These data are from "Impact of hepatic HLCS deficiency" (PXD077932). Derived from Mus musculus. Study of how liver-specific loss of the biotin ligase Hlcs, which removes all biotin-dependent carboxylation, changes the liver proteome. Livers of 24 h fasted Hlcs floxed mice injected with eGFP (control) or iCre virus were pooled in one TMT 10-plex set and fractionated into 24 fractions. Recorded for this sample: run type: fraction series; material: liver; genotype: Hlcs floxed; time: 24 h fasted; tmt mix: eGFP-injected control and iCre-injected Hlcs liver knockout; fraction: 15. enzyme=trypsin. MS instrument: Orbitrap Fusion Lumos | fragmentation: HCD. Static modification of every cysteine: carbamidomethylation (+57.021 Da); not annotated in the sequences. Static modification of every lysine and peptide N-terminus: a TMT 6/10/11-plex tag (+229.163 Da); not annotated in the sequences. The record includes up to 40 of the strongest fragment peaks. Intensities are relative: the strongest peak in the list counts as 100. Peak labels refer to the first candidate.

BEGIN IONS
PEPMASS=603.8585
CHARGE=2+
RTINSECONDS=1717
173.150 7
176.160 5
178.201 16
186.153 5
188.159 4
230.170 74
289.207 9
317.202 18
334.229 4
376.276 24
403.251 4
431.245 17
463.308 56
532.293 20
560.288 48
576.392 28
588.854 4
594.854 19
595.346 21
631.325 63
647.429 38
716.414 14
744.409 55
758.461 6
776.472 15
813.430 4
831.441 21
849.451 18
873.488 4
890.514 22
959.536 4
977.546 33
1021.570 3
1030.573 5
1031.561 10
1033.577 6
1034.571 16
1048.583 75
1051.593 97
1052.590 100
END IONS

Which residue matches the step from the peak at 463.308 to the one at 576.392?
Delta = 113.084; match: leucine or isoleucine (L/I) (residue mass 113.084).

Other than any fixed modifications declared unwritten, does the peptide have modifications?
None to report.

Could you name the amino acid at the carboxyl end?
The residue is lysine (K).

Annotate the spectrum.
230.170 is whole tag | 289.207 is a1 | 317.202 is b1 | 376.276 is y1 | 403.251 is a2 | 431.245 is b2 | 463.308 is y2 | 532.293 is a3 | 560.288 is b3 | 576.392 is y3 | 594.854 is precursor-H2O^2+ | 595.346 is precursor-NH3^2+ | 631.325 is b4 | 647.429 is y4 | 716.414 is a5 | 744.409 is b5 | 758.461 is y5-H2O | 776.472 is y5 | 813.430 is b6-H2O | 831.441 is b6 | 873.488 is y6-NH3 | 890.514 is y6

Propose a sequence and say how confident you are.
SNEAISK (confidence 99%)

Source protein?
2-hydroxyacyl-CoA lyase 1 (Hacl1, Q9QXE0), residues 362 to 368.

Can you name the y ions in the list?
y1, y2, y3, y4, y5 and y6.